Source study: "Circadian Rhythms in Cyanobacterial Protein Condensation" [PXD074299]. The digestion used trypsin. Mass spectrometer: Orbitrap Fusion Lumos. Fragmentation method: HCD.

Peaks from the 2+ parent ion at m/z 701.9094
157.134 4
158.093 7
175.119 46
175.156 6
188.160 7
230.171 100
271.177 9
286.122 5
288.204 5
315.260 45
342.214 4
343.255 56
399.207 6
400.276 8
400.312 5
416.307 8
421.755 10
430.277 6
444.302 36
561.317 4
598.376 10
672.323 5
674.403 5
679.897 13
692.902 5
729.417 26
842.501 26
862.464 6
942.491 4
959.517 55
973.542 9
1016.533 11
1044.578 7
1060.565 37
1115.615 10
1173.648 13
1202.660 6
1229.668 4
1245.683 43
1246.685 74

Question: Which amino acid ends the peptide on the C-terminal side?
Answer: Arginine, R.

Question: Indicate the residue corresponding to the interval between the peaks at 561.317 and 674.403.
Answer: The distance between the peaks is 113.086, which fits the residue mass of leucine or isoleucine (L/I), 113.084.

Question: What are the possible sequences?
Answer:
  (+229.16)-ITPGMLMAALR 0.99

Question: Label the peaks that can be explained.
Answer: 158.093 y1-NH3, 175.119 y1, 230.171 tag ion, 271.177 y2-NH3, 286.122 internal PGM, 288.204 y2, 315.260 a1, 342.214 y3-NH3, 343.255 b1, 399.207 internal PGML, 416.307 a2, 430.277 y4, 444.302 b2, 561.317 y5, 598.376 b4, 674.403 y6, 692.902 parent-H2O^2, 729.417 b5, 842.501 b6, 862.464 y8, 942.491 y9-NH3, 959.517 y9, 973.542 b7, 1044.578 b8, 1060.565 y10, 1115.615 b9

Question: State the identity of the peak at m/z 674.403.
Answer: The ion y6 accounts for m/z 674.403: the last 6 residues (LMAALR), charge 1+.